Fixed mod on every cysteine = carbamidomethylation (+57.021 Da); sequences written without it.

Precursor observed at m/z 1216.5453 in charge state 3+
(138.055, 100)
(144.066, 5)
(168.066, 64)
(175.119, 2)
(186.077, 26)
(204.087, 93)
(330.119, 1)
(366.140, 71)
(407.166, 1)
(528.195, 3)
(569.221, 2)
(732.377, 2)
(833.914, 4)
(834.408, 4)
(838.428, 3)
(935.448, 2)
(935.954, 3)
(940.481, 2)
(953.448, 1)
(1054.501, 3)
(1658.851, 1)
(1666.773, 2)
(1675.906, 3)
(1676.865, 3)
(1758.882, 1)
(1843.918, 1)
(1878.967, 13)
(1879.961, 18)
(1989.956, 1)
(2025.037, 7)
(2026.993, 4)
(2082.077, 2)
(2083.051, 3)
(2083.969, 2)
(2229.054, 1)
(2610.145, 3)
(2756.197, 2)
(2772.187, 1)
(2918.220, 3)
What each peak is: 175.119 is y1, 838.428 is y6, 953.448 is y7, 1054.501 is y8, 732.377 is y12 2+, 935.448 is y7-H2O, 138.055 is ox HexNAc fragment, 144.066 is ox HexNAc fragment, 168.066 is ox HexNAc-2H2O, 186.077 is ox HexNAc-H2O, 204.087 is ox HexNAc, 366.140 is ox HexHexNAc, 528.195 is ox Hex2HexNAc, 1675.906 is Y0, 1878.967 is Y1, 2025.037 is Y1+Fuc, 2082.077 is Y2, 1879.961 is Y1 isotope
Candidates:
#1 VLPVN[Glycan:HexNAc5Hex5Fuc1]VTDYCQLVR (0.90)
Modifications: an N-glycan of composition HexNAc5Hex5Fuc1 on N5; Elemental formula: C150H247N25O76S; Monoisotopic mass: 3646.5952 Da; Bond coverage: 5 of 13; Observed mass: 3646.614 Da

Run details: Taxon: Homo sapiens. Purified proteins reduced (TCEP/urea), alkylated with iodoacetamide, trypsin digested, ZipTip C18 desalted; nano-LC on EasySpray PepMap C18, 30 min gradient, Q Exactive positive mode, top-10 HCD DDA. Experimental condition: strain: HEK293T; material: recombinant protein purified from conditioned medium; genotype: wild type; protein: FBN1 N-terminal fragment. The proteins had been digested by trypsin. Tandem mass spectra were obtained on Q Exactive by means of HCD fragmentation.